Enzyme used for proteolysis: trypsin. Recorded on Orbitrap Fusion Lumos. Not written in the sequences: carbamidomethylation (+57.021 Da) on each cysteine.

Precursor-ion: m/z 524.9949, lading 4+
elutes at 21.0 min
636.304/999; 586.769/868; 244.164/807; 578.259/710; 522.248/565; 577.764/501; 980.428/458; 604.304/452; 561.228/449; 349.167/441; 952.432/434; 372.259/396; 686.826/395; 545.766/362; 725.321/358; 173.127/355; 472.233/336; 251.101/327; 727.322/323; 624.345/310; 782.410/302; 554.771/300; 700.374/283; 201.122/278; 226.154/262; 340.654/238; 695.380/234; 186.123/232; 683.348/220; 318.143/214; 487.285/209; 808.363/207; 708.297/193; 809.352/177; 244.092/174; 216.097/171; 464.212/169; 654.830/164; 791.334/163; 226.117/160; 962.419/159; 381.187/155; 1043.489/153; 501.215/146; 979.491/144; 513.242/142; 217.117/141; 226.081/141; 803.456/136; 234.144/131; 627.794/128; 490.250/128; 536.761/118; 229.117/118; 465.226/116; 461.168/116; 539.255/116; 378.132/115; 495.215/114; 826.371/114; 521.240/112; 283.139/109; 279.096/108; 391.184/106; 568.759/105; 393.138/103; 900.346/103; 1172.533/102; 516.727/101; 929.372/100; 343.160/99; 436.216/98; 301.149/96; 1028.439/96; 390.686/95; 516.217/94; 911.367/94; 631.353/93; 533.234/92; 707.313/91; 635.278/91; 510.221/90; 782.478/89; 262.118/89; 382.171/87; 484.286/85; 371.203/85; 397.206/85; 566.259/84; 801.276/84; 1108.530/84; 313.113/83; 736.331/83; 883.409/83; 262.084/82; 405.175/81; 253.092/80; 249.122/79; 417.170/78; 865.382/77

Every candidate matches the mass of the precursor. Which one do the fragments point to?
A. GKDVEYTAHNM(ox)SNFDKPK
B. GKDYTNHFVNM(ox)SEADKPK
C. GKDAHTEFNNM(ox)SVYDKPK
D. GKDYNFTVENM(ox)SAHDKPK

GKDYNFTVENM(ox)SAHDKPK (D).

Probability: 0.99
Annotated peaks: 173.13 (int(TV-CO)), 186.12 (b2), 201.12 (int(TV)), 216.10 (int(EN-CO)), 226.08 (int(EN-H2O)), 226.15 (y2-H2O), 229.12 (int(VE)), 244.09 (int(EN)), 244.16 (y2), 249.12 (int(FT)), 251.10 (int(DY-CO)), 253.09 (int(HD)), 262.08 (int(NM(ox))), 262.12 (int(NF)), 279.10 (int(DY)), 283.14 (b3-H2O), 301.15 (b3), 343.16 (int(VEN)), 372.26 (y3), 381.19 (int(HDK)), 393.14 (int(DYN)), 405.18 (b7-NH3²⁺), 436.22 (a4), 464.21 (b4), 465.23 (y8²⁺), 487.29 (y4), 490.25 (y9-CH4SO²⁺), 513.24 (y9-H2O²⁺), 522.25 (y9²⁺), 554.77 (y10-CH4SO²⁺), 561.23 (b5-NH3), 577.76 (y10-H2O²⁺), 578.26 (b5), 586.77 (y10²⁺), 604.30 (y11-CH4SO²⁺), 624.35 (y5), 627.79 (y11-NH3²⁺), 636.30 (y11²⁺), 654.83 (y12-CH4SO²⁺), 686.83 (y12²⁺), 695.38 (y6), 707.31 (b6-H2O), 708.30 (b6-NH3), 725.32 (b6), 782.41 (y7), 808.36 (b7-H2O), 826.37 (b7), 979.49 (y9-CH4SO), 1043.49 (y9), 1108.53 (y10-CH4SO), 1172.53 (y10)